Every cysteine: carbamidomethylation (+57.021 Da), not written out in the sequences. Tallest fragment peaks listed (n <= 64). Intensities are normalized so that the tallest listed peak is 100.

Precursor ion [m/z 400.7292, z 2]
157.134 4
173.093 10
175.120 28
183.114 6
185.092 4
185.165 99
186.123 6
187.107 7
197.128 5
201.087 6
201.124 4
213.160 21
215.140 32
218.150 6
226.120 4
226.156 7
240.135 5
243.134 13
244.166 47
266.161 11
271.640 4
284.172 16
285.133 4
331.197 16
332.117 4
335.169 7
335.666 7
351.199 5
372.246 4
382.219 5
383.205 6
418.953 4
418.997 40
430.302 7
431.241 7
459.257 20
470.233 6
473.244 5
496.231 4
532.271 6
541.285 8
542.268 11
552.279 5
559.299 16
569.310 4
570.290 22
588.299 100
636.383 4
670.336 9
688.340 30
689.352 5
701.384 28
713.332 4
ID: VIEGASPK (prob. 0.99)
Share of listed intensity explained: 56%
From protein: Uncharacterized protein (aq_1740, O67626)
Position in protein: 151-158
Taxon: Aquifex aeolicus
Assignments: int(SP) = 185.092 | a2+ = 185.165 | b2+ = 213.160 | int(IE-CO) = 215.140 | y2-H2O+ = 226.156 | int(IE) = 243.134 | y2+ = 244.166 | y3+ = 331.197 | y7++ = 351.199 | y5+ = 459.257 | y6-H2O+ = 570.290 | y6+ = 588.299 | y7+ = 701.384

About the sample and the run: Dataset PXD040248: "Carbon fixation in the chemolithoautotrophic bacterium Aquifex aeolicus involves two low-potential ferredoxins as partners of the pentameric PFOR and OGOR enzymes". The biological source of the sample is Aquifex aeolicus. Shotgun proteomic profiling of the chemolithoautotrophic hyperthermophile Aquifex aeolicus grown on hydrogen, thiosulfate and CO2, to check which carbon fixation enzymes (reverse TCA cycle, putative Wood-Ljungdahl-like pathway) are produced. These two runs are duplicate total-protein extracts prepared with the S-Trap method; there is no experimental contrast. The sample: strain: VF5; material: cells; medium: SME mineral medium with H2/CO2 and thiosulfate; time: late exponential phase; extract: soluble fraction. Digestion of the proteins employed trypsin. The peptide ions were fragmented by HCD; the mass spectrometer was Q Exactive.